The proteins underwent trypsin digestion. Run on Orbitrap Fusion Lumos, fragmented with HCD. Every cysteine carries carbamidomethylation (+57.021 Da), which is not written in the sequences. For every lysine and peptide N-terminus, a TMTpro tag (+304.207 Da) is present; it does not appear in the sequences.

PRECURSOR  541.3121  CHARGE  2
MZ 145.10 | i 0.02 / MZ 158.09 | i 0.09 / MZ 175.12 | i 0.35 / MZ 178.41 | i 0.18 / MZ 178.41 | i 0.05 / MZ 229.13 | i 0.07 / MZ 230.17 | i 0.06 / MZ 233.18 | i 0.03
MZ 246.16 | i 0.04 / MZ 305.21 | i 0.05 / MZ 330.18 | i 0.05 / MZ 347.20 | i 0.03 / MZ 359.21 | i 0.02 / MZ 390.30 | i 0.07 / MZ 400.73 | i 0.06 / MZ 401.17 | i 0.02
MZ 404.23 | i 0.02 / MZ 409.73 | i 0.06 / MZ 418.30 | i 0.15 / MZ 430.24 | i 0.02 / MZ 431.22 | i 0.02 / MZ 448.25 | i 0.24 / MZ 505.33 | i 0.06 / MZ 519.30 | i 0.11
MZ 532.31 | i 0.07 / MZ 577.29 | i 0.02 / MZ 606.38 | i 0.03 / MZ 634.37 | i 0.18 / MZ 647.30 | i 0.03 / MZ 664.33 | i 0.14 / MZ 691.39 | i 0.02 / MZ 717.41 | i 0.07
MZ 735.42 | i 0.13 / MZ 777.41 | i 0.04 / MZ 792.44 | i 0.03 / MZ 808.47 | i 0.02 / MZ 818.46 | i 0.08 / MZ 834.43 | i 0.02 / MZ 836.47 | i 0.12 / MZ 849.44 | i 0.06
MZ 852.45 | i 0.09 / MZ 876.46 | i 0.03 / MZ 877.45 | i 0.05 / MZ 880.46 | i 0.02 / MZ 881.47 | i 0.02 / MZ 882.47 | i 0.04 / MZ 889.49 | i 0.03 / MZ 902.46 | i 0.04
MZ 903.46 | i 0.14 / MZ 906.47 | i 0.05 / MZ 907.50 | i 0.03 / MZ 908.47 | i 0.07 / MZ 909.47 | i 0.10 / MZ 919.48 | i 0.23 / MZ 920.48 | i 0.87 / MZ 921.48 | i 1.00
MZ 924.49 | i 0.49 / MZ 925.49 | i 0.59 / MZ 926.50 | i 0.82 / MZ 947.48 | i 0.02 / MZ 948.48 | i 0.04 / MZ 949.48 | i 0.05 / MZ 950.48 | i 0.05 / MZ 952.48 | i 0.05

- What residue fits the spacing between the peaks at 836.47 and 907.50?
  A gap of 71.03 fits alanine (A), residue mass 71.04.

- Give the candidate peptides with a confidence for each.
  ISETTAR
P(correct): 99%
Close rivals: none in contention

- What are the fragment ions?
  y(1)-NH3+ = 158.09, y(1)+ = 175.12, y(2)-NH3+ = 229.13, y(2)+ = 246.16, cleaved tag = 305.21, y(3)-NH3+ = 330.18, y(3)+ = 347.20, a(1)+ = 390.30, b(1)+ = 418.30, y(4)-H2O+ = 430.24, y(4)-NH3+ = 431.22, y(4)+ = 448.25, b(2)+ = 505.33, precursor-H2O++ = 532.31, y(5)+ = 577.29, a(3)+ = 606.38, b(3)+ = 634.37, y(6)-NH3+ = 647.30, y(6)+ = 664.33, b(4)-H2O+ = 717.41, b(4)+ = 735.42, a(5)+ = 808.47, b(5)-H2O+ = 818.46, b(5)+ = 836.47, b(6)-H2O+ = 889.49, b(6)+ = 907.50

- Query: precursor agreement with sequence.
  m/z calculated: 541.3123. Resulting error: -0.3 ppm.